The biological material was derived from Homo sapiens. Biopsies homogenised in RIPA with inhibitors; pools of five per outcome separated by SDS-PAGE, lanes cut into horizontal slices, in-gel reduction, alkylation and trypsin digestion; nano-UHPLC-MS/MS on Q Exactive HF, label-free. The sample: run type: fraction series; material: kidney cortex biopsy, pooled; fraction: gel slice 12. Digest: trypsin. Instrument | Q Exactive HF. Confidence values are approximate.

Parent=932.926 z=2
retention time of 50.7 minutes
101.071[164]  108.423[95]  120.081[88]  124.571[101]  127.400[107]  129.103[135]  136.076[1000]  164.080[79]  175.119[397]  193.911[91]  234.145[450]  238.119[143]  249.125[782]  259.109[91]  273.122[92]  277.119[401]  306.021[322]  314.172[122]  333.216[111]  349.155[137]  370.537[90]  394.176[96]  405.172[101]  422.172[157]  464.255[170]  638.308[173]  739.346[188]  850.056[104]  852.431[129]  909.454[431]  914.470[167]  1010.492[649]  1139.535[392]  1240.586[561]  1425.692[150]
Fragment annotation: y(2) 234.145 | y(3) 333.216 | y(4) 464.255 | y(5) 638.308 | y(6) 739.346 | y(7) 852.431 | y(8) 909.454 | y(9) 1010.492 | y(10) 1139.535 | y(11) 1240.586 | y(13) 1425.692 | b(2) 277.119 | y(1)-H2O 129.103 | b(2)-H2O 259.109 | b(3)-H2O 422.172 | a(2) 249.125 | immonium Q 101.071 | immonium F 120.081 | immonium Y 136.076
Top candidate: EFYGQTETGLTC(pam)MVSK
Conf.: probable, 90%
Alternatives: -
Mods: propionamide on C12
Molecular formula: C80H125N19O28S2
Theoretical neutral mass: 1863.8383 Da
Explained intensity: 73%
Backbone bonds with an ion: 12 of 15
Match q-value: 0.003
Protein's organism: Homo sapiens